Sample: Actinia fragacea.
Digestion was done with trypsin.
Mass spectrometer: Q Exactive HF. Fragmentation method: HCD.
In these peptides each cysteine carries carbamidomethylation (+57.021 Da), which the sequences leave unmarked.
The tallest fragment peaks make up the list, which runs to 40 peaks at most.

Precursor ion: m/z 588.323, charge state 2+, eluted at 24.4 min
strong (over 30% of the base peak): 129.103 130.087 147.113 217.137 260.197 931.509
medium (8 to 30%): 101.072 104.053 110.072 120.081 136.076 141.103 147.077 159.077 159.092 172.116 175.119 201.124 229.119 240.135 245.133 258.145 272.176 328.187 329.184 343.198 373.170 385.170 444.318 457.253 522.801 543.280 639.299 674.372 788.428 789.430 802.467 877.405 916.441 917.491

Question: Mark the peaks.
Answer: 147.113 y1; 260.197 y2; 444.318 y4; 674.372 y6; 802.467 y7; 931.509 y8; 522.801 y9++; 245.133 b2; 916.441 b8; 129.103 y1-H2O; 130.087 y1-NH3; 457.253 y8-H2O++; 217.137 a2; 240.135 internal EK-H2O; 258.145 internal EK; 373.170 internal EKD; 104.053 immonium M

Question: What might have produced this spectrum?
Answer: MIEKDDALLK
Assignment confidence: high, 99%